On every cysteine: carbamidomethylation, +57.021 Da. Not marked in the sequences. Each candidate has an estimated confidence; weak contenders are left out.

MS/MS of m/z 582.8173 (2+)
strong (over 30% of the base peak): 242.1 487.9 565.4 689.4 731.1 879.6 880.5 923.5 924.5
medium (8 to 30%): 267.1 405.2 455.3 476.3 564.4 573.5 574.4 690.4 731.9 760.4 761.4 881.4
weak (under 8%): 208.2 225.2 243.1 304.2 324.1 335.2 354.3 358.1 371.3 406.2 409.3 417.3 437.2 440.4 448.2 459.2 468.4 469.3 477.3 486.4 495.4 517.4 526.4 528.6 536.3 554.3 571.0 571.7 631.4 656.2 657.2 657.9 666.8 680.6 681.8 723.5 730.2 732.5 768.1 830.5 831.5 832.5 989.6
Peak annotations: y3 = 335.2 | y7 = 689.4 | y8 = 760.4 | y9 = 923.5 | y10^2 = 526.4 | b2 = 242.1 | b3 = 405.2 | b4 = 476.3 | b8 = 830.5 | y4-NH3 = 417.3 | b2-NH3 = 225.2 | b4-NH3 = 459.2 | a4 = 448.2 | b3 13C = 406.2 | b4 13C = 477.3 | y7 13C = 690.4 | y8 13C = 761.4 | y9 13C = 924.5
Ranking: {"LQYAPSAVSTK": 0.99}
Mods: none
Chemical formula: C52H85N13O17
Monoisotopic mass: 1163.6186 Da
Error: +1.2 ppm
Backbone bonds with an ion: 5 of 10
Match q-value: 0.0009
Protein: ubiquitinyl hydrolase 1 (CHLRE_07g336200v5, A0A2K3DKA3)
Residues: 242-252
Species: Chlamydomonas reinhardtii
Precursor neutral mass: 1163.620 Da
Order not shown by the fragments: P5-V8, S9-K11

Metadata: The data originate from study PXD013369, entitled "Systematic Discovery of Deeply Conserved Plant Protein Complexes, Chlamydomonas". Sample organism: Chlamydomonas reinhardtii. Recorded for this sample: run type: fraction series; strain: UTEX 2337 (cell wall-less); material: whole cells; extract: nuclear extract (CelLytic PN kit); method: size exclusion fractionation (BioSep-SEC-s4000), Orbitrap Fusion; fraction: 27. Proteins were proteolysed with trypsin. Fragment tolerance: 0.5 m/z.